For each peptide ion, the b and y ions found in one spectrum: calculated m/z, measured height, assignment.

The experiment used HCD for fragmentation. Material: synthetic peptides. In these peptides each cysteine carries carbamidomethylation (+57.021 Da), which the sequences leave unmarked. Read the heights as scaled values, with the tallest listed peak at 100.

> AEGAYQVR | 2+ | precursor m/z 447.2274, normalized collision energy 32
* 822.410: I = 7 = y7
* 693.368: I = 100 = y6
* 636.346: I = 8 = y5
* 565.309: I = 27 = y4
* 402.246: I = 12 = y3
* 283.158: I = 2 = y4 2+
* 274.187: I = 7 = y2
* 258.108: I = 11 = b3
* 201.087: I = 20 = b2
* 175.119: I = 9 = y1

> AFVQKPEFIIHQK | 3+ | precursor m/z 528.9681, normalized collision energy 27
* 1139.657: I = 4 = y9
* 1060.583: I = 1 = b9
* 1011.562: I = 31 = y8
* 947.499: I = 4 = b8
* 914.509: I = 1 = y7
* 800.430: I = 2 = b7
* 785.467: I = 3 = y6
* 757.430: I = 14 = y12 2+
* 683.896: I = 100 = y11 2+
* 638.398: I = 6 = y5
* 634.362: I = 21 = y10 2+
* 570.332: I = 21 = y9 2+
* 525.314: I = 12 = y4
* 506.285: I = 6 = y8 2+
* 474.253: I = 1 = b8 2+
* 412.230: I = 8 = y3
* 393.237: I = 2 = y6 2+
* 319.703: I = 1 = y5 2+
* 318.181: I = 3 = b3
* 275.171: I = 4 = y2
* 263.161: I = 2 = y4 2+
* 219.113: I = 37 = b2
* 147.113: I = 2 = y1

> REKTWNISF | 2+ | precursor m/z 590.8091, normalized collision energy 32
* 1015.532: I = 11 = b8
* 928.500: I = 45 = b7
* 815.416: I = 100 = b6
* 701.373: I = 34 = b5
* 515.294: I = 13 = b4
* 508.270: I = 53 = b8 2+
* 464.754: I = 73 = b7 2+
* 414.246: I = 12 = b3
* 408.212: I = 27 = b6 2+
* 366.202: I = 7 = y3
* 351.190: I = 12 = b5 2+
* 286.151: I = 15 = b2
* 253.118: I = 98 = y2
* 166.086: I = 53 = y1

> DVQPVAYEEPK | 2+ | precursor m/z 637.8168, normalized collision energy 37
* 932.472: I = 71 = y8
* 835.420: I = 15 = y7
* 736.351: I = 44 = y6
* 665.314: I = 27 = y5
* 502.251: I = 21 = y4
* 466.740: I = 4 = y8 2+
* 373.208: I = 12 = y3
* 343.161: I = 12 = b3
* 244.166: I = 100 = y2
* 215.103: I = 56 = b2
* 147.113: I = 10 = y1

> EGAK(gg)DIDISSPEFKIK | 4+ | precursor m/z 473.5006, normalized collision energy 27
* 935.520: I = 64 = y8
* 848.488: I = 28 = y7
* 843.384: I = 17 = b7
* 761.456: I = 84 = y6
* 728.357: I = 5 = b6
* 664.403: I = 14 = y5
* 638.861: I = 4 = y11 2+
* 582.319: I = 80 = y10 2+
* 535.360: I = 19 = y4
* 524.805: I = 36 = y9 2+
* 500.246: I = 3 = b4
* 468.263: I = 71 = y8 2+
* 426.243: I = 3 = y11 3+
* 424.747: I = 33 = y7 2+
* 422.196: I = 2 = b7 2+
* 388.292: I = 8 = y3
* 381.231: I = 100 = y6 2+
* 350.206: I = 4 = y9 3+
* 268.184: I = 4 = y4 2+
* 260.197: I = 5 = y2
* 187.071: I = 3 = b2
* 147.113: I = 9 = y1